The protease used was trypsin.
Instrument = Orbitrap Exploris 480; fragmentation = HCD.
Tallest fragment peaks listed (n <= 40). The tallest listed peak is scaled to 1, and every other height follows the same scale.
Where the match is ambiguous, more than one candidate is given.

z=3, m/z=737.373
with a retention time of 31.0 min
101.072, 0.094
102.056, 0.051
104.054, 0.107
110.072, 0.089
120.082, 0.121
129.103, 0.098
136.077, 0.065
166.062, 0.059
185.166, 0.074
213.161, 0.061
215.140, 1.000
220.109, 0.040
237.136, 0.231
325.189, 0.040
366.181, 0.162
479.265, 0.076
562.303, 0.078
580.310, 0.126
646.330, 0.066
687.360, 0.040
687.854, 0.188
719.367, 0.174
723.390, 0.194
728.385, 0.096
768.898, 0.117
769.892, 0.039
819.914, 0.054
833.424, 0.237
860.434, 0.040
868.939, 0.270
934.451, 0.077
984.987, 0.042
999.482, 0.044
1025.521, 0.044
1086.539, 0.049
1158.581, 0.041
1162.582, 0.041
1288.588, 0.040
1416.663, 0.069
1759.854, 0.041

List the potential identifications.
VHELTPEERQAFVEAMQPV
Confidence in the match: almost certain, 99%

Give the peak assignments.
101.072 is immonium Q | 102.056 is immonium E | 104.054 is immonium M | 110.072 is immonium H | 120.082 is immonium F | 215.140 is y2 | 237.136 is b2 | 325.189 is y3-H2O | 366.181 is b3 | 479.265 is b4 | 562.303 is b5-H2O | 580.310 is b5 | 719.367 is b12 2+ | 768.898 is b13 2+ | 833.424 is b14 2+ | 860.434 is b15-NH3 2+ | 868.939 is b15 2+ | 934.451 is b16 2+

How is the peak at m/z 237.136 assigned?
The ion b2 gives the peak at m/z 237.136; it corresponds to the first 2 residues (VH), charge 1+.

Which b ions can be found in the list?
b2, b3, b4, b5, b12, b13, b14, b15 and b16.